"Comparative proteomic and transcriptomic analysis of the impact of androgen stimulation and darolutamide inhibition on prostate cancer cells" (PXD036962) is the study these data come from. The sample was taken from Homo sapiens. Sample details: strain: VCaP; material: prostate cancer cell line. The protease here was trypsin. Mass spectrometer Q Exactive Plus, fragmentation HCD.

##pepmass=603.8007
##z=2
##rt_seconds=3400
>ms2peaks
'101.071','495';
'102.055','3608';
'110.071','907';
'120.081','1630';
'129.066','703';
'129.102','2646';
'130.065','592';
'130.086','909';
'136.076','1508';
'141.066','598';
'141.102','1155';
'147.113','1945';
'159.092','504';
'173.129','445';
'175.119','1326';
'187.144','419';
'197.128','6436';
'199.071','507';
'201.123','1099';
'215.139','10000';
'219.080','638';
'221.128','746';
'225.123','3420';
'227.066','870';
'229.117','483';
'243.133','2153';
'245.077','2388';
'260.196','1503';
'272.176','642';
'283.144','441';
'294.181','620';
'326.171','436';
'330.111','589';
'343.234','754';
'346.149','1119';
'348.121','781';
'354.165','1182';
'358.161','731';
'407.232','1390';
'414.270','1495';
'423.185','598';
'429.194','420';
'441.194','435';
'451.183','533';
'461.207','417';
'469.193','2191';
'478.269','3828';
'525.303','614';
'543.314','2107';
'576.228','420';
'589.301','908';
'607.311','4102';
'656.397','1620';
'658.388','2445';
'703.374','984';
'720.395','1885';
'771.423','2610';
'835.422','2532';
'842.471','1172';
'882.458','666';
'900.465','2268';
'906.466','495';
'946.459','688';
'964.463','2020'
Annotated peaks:
m/z 147.113: y1 +K
m/z 260.196: y2 +I
m/z 407.232: y3 +M(ox)
m/z 478.269: y4 +A
m/z 607.311: y5 +E
m/z 720.395: y6 +L
m/z 835.422: y7 +D
m/z 964.463: y8 +E
m/z 243.133: b2 +EL
m/z 129.102: y1-H2O
m/z 130.086: y1-NH3
m/z 343.234: y3-CH4SO
m/z 414.270: y4-CH4SO
m/z 543.314: y5-CH4SO
m/z 589.301: y5-H2O
m/z 656.397: y6-CH4SO
m/z 703.374: y6-NH3
m/z 771.423: y7-CH4SO
m/z 900.465: y8-CH4SO
m/z 946.459: y8-H2O
m/z 225.123: b2-H2O
m/z 354.165: b3-H2O
m/z 469.193: b4-H2O
m/z 102.055: a1
m/z 215.139: a2
m/z 201.123: internal DL-CO
m/z 219.080: internal AM(ox)
m/z 227.066: internal ED-H2O
m/z 229.117: internal DL
m/z 245.077: internal ED
m/z 330.111: internal EAM(ox)-H2O
m/z 348.121: internal EAM(ox)
m/z 358.161: internal LED
m/z 429.194: internal DLEA
m/z 461.207: internal LEAM(ox)
Call: ELEDLEAM(ox)IK
Match confidence: 99%
Mods: oxidation on M8; Elemental formula: C51H87N11O20S; Precursor mass error: +1.6 ppm; Matched intensity: 70%; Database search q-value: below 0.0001; From protein: Isoform 3 of Pre-mRNA-processing factor 40 homolog A (PRPF40A, O75400-3); Protein positions: 214-223; Organism: Homo sapiens; Measured neutral mass: 1205.587 Da